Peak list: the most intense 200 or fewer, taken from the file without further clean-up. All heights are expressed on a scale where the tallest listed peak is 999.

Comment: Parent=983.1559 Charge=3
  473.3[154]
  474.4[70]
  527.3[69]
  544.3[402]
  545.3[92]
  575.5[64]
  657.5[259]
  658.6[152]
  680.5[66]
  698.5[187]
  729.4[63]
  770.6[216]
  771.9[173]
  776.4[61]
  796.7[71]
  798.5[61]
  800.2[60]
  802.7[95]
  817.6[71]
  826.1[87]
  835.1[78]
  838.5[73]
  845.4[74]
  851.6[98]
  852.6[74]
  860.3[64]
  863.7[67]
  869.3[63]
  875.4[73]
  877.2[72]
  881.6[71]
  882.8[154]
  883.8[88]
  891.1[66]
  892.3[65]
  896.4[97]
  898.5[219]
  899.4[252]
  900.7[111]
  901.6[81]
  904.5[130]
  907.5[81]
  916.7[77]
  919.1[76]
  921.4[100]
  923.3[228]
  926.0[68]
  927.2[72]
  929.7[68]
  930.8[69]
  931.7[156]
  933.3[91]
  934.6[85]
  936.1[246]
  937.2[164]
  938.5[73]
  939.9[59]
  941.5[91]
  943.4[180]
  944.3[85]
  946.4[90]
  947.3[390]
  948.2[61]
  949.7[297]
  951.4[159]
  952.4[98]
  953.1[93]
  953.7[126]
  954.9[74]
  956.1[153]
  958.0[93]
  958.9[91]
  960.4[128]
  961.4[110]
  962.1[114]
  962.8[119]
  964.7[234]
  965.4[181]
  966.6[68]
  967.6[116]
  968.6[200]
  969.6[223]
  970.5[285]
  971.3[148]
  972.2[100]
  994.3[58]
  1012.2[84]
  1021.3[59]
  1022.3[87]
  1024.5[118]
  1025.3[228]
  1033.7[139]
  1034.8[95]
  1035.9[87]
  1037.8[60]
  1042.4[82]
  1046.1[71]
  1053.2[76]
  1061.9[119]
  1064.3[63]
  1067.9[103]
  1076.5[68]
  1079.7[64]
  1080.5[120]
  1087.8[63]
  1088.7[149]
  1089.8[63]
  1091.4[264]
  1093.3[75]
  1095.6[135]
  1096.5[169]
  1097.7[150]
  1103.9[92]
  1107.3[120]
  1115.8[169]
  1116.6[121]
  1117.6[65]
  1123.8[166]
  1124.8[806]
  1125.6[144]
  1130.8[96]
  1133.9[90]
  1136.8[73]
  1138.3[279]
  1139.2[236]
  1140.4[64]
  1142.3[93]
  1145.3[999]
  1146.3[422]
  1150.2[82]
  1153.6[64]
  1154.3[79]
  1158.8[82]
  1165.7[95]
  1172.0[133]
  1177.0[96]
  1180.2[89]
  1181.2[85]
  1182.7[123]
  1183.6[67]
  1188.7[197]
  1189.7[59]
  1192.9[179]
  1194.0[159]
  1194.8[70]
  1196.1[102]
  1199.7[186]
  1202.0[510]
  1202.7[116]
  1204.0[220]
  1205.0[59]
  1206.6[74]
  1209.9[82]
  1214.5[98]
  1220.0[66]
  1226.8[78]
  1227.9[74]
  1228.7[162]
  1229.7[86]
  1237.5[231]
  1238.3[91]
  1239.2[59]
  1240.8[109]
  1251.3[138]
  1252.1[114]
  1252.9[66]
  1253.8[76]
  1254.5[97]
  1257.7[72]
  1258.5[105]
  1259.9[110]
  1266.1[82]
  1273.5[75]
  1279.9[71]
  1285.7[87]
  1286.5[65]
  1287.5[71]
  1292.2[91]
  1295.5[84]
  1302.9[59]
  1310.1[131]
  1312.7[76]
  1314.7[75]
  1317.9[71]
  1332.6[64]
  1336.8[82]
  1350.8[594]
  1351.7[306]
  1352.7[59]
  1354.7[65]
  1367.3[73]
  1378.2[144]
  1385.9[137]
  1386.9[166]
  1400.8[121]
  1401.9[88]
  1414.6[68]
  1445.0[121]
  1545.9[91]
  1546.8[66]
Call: LLTLEQPQGDSMM(ox)TC(cam)EQAQLLANLAR, tentative; or LLTLEQPQGDSM(ox)MTC(cam)EQAQLLANLAR, speculative
Same sequence; the site is what is uncertain.
From protein: Catechol O-methyltransferase domain-containing protein 1 (Comtd1, Q8BIG7) | Location: 74-99
Peak annotations (top candidate): 473.3 = y4, 544.3 = y5, 657.5 = y6, 898.5 = y8, 969.6 = y9, 1097.7 = y10, 1226.8 = y11, 698.5 = b6, 1095.6 = b10, 1182.7 = b11, 1202.7 = b21++, 527.3 = y5-NH3, 1079.7 = y10-H2O, 545.3 = y5 isotope, 1183.6 = b11 isotope, 1227.9 = y11 isotope

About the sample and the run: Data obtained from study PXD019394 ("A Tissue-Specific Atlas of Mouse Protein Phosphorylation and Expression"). The analysed material came from Mus musculus. The sample: run type: fraction series; material: brain; extract: whole proteome, in-gel tryptic digest; fraction: 10. Proteins were proteolysed with trypsin. Fragmentation by CID; spectra measured on LTQ Orbitrap. Fragments were measured at unit resolution, so match them within 0.5 m/z.